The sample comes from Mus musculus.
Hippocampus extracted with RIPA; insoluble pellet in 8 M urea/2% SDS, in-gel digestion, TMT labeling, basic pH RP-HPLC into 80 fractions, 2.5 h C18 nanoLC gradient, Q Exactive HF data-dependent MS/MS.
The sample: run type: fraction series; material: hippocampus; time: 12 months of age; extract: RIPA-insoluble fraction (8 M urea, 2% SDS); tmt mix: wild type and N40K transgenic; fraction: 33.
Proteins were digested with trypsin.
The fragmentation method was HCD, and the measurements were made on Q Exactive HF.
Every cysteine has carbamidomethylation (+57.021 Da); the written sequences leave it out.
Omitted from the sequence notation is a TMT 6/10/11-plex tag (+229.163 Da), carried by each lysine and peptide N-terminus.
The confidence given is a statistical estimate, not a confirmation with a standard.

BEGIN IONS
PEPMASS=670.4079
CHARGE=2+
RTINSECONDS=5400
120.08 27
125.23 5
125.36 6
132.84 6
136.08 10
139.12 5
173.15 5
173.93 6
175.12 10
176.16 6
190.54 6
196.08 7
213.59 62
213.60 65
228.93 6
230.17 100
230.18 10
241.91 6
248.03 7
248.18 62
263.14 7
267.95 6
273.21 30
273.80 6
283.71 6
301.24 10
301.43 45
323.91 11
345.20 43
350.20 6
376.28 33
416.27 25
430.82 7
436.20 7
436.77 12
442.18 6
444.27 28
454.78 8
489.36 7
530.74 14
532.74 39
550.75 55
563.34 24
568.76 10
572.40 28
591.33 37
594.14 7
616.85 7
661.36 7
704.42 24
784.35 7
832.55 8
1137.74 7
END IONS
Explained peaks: cleaved tag 230.17; b1 345.20; b3 591.33; y1 376.28; y3-CH4SO 572.40; b2 444.27; imm F 120.08; a2 416.27; b4 704.42; a3 563.34; y5-CH4SO 832.55; y2 489.36
Likeliest peptide: DVFLM(+15.99)LK
Match probability: 99%
Modified residues: oxidation on M5; Matched intensity: 39%; Protein's organism: Mus musculus; Order taken from the database: none